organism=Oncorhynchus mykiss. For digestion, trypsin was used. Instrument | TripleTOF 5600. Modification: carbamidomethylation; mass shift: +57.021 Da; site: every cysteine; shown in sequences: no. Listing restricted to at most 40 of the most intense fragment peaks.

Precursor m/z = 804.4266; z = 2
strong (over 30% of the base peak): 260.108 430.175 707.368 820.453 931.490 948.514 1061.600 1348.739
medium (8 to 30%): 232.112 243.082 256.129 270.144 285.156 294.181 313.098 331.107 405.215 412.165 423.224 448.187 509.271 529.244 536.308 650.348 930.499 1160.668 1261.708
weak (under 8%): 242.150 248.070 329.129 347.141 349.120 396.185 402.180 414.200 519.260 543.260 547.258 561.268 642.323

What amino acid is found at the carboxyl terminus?
K, that is, lysine.

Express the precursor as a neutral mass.
The neutral mass is 1606.839 Da, from (m/z − 1.00728) × 2.

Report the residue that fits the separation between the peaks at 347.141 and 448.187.
For a gap of 101.046, the match is threonine (T), with residue mass 101.048.

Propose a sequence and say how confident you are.
1. VCSTVLQLGNIEFK	99%

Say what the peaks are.
1061.600 -> y9, 1348.739 -> y12, 707.368 -> y6, 820.453 -> y7, 948.514 -> y8, 260.108 -> b2, 430.175 -> b4-H2O, 931.490 -> y8-NH3, 1160.668 -> y10, 1261.708 -> y11, 294.181 -> y2, 331.107 -> int(CST-H2O), 405.215 -> y3-H2O, 423.224 -> y3, 448.187 -> b4, 232.112 -> a2, 536.308 -> y4, 285.156 -> int(LGN), 650.348 -> y5, 529.244 -> b5-H2O, 930.499 -> y8-H2O, 242.150 -> int(LQ), 349.120 -> int(CST), 347.141 -> b3, 519.260 -> a5, 248.070 -> int(CS), 414.200 -> int(GNIE), 547.258 -> b5, 642.323 -> b6-H2O, 329.129 -> b3-H2O

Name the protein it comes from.
Myosin motor domain-containing protein (GSONMT00015812001, A0A060XNK2), residues 413 to 426 (other genes whose proteins hold it: 3).

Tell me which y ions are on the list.
y2, y3, y4, y5, y6, y7, y8, y9, y10, y11 and y12.